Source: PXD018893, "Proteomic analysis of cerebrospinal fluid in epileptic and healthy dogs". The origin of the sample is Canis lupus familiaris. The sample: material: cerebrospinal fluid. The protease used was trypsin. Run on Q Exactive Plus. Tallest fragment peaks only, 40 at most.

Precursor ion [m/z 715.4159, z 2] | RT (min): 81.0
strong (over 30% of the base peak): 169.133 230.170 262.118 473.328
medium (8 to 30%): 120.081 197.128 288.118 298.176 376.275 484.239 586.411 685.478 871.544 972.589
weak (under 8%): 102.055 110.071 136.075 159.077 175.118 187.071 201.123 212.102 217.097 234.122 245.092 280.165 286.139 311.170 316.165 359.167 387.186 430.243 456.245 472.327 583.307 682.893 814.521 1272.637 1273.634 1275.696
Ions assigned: 376.275 is y1+ +K(tmt), 473.328 is y2+ +P, 586.411 is y3+ +L, 685.478 is y4+ +V, 814.521 is y5+ +E, 871.544 is y6+ +G, 972.589 is y7+ +T, 262.118 is b2+ +FN, 359.167 is b3+ +P, 245.092 is b2-NH3+, 234.122 is a2+, 159.077 is int(TG), 169.133 is int(PV-CO), 187.071 is int(GE), 197.128 is int(PV), 201.123 is int(VT), 212.102 is int(NP), 280.165 is int(PVT-H2O), 286.139 is int(GEV), 288.118 is int(TGE), 298.176 is int(PVT), 311.170 is int(NPV), 387.186 is int(VTGE), 484.239 is int(PVTGE), 583.307 is int(PVTGEV), 102.055 is imm E, 120.081 is imm F, 230.170 is intact tag
Assignment: FNPVTGEVLPK(tmt) (99%)
Modified residues: a TMT 6/10/11-plex tag on K11; Molecular formula: C64[13C]4H109N14[15N]O18; Monoisotopic mass: 1428.8180 Da; Precursor mass error: -0.5 ppm; Share of listed intensity explained: 89%; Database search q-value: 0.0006